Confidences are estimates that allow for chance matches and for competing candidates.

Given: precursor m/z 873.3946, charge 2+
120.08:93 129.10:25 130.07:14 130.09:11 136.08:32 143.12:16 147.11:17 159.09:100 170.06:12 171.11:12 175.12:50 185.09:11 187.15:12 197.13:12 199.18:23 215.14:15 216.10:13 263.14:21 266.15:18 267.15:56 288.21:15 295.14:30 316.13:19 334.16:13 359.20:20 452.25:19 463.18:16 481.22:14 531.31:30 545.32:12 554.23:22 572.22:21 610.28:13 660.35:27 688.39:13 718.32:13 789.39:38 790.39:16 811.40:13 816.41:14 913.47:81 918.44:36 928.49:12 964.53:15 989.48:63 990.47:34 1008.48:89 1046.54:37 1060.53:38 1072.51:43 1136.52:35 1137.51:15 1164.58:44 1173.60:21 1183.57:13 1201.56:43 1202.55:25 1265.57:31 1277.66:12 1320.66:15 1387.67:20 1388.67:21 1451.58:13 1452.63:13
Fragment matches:
ion	m/z
imm W	159.09
imm F	120.08
y8	989.48
a2	267.15
y1	175.12
y10-CH4SO	1201.56
y9-CH4SO	1072.51
y6	789.39
y7	918.44
y9	1136.52
y10	1265.57
b2	295.14
y4	531.31
y5	660.35
y2	288.21
b3	481.22
b4	610.28
Assignment: FFWEM[Oxidation]AEEEGWIR
Certainty: firm
Alternative assignments: -
Modifications: oxidation on M5; Mass error: +10.9 ppm; Matched intensity: 42%; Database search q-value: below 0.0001; Protein match: Spectrin beta chain, non-erythrocytic 1 (SPTBN1, Q01082); Residues: 643-655; Protein's organism: Homo sapiens; Neutral mass: 1744.775 Da; Order not shown by the fragments: G10-W11

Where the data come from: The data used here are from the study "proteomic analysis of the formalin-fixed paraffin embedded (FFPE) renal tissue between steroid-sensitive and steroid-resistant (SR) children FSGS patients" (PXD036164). The sample was prepared from Homo sapiens. Proteolysis: trypsin. Fragmentation was carried out by HCD, with Q Exactive HF as the instrument.